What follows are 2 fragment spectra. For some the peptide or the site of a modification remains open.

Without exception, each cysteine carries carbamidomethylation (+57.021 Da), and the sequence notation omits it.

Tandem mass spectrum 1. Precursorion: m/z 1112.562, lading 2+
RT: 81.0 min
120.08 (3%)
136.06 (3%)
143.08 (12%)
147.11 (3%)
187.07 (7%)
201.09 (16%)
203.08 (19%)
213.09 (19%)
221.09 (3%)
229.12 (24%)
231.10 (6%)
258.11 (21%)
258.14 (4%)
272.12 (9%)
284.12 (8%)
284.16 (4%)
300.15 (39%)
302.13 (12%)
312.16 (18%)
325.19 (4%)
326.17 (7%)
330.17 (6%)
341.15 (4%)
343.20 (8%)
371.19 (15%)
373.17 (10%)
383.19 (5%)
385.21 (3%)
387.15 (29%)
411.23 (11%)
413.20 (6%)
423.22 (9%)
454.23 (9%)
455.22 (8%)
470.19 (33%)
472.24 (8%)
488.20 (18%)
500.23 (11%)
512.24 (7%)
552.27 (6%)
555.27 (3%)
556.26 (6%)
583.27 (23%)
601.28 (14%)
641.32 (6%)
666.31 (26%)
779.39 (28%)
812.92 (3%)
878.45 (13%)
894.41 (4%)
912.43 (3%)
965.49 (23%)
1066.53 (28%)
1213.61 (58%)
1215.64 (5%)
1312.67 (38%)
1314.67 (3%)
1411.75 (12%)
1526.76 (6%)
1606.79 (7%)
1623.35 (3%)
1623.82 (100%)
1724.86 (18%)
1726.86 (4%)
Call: IDAAETPDVVFTSVLNEFEK
Est. probability: 0.75
Could also be: other 0.25
Annotated peaks:
120.08 imm. F
143.08 int. AA
147.11 y1
187.07 int. DA
201.09 int. AE
213.09 int. PD
229.12 b2
231.10 int. ET
258.11 int. DAA
272.12 int. AAE
284.12 int. AET-H2O
300.15 b3
302.13 int. AET
312.16 int. PDV
343.20 a4
371.19 b4
373.17 int. AAET
387.15 int. DAAE
413.20 int. TPDV
423.22 y3
472.24 a5
500.23 b5
552.27 y4
583.27 b6-H2O
601.28 b6
666.31 y5
779.39 y6
878.45 y7
894.41 b9-H2O
912.43 b9
965.49 y8
1066.53 y9
1213.61 y10
1312.67 y11
1411.75 y12
1526.76 y13
1606.79 y14-NH3
1623.82 y14
1724.86 y15

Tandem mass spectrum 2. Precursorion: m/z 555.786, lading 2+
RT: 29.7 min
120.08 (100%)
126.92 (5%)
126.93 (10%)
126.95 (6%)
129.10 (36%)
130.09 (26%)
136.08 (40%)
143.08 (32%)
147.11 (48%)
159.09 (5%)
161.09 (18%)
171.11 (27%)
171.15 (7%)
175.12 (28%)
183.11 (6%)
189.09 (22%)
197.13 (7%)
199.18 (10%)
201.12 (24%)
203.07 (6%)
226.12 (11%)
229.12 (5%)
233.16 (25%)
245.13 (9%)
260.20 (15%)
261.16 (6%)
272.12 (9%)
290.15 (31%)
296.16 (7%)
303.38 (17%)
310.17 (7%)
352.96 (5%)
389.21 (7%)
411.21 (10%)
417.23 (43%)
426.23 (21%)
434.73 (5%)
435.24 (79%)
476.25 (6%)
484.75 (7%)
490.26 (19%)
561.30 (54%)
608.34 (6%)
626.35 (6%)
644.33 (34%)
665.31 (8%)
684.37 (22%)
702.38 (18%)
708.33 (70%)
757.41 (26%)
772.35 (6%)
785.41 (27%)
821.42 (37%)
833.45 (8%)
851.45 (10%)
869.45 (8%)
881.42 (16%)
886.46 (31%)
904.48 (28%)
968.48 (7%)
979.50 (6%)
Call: AAFLM(+15.99)ASIDR
Est. probability: 0.45
Could also be: AAFLM(+15.99)ATVDR 0.40; other 0.15
More than one sequence is compatible with the scan.
Annotated peaks, assuming the first:
120.08 imm. F
143.08 b2
175.12 y1
290.15 b3
411.21 y7++
484.75 y8++
490.26 y4
561.30 y5
644.33 y6-CH4SO
708.33 b7
821.42 b8
968.48 y8

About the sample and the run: The digesting enzyme was trypsin. Precursors were fragmented using HCD.